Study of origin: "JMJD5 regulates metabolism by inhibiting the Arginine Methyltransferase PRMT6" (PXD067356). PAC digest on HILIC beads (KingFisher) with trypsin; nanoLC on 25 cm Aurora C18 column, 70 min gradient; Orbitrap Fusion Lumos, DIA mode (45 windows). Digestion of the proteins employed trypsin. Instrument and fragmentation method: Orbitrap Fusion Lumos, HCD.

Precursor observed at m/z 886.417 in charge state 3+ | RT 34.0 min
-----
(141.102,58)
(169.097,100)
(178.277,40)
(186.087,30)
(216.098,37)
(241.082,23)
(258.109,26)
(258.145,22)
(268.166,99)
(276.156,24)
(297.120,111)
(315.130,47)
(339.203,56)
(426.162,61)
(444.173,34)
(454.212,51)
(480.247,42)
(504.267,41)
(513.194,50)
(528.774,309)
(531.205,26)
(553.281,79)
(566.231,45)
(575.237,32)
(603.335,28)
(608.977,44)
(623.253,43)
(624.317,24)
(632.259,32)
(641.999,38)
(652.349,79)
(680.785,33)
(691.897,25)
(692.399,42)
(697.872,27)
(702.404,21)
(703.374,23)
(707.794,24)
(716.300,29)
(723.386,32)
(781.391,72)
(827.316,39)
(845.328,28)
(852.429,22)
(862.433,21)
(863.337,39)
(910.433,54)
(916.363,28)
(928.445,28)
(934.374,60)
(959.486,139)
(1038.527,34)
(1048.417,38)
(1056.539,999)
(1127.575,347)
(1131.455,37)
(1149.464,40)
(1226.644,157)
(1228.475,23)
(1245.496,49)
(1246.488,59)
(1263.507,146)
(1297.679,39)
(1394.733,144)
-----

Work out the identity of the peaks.
* 1056.539 = y9
* 1127.575 = y10
* 528.774 = y9^2+
* 1226.644 = y11
* 1263.507 = b13
* 1394.733 = y13
* 959.486 = y8
* 297.120 = b3-H2O
* 169.097 = int PA
* 268.166 = int PAV
* 553.281 = int PPC(cam)VV
* 652.349 = int PPC(cam)VVV
* 426.162 = b4-H2O
* 934.374 = b10
* 1246.488 = b13-NH3
* 141.102 = int PA-CO
* 339.203 = int PAVA
* 454.212 = int PPC(cam)V
* 513.194 = b5-H2O
* 1245.496 = b13-H2O
* 315.130 = b3
* 480.247 = y8^2+
* 504.267 = y4
* 1149.464 = b12
* 1297.679 = y12
* 863.337 = b9
* 1048.417 = b11
* 1131.455 = b12-H2O
* 216.098 = int NT
* 1038.527 = y9-H2O
* 444.173 = b4
* 186.087 = int GQ
* 916.363 = b10-H2O
* 603.335 = y5
* 845.328 = b9-H2O
* 697.872 = y13^2+
* 531.205 = b5
* 258.109 = int QE
* 276.156 = y2
* 258.145 = y2-H2O
* 862.433 = y7
* 702.404 = y6

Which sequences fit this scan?
#1 EGQESSSSAANTNPAVAPPC(cam)VVVEEK [99%]

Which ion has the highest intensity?
The peak at m/z 1056.539 is y9: the last 9 residues (PPCVVVEEK), charge 1+.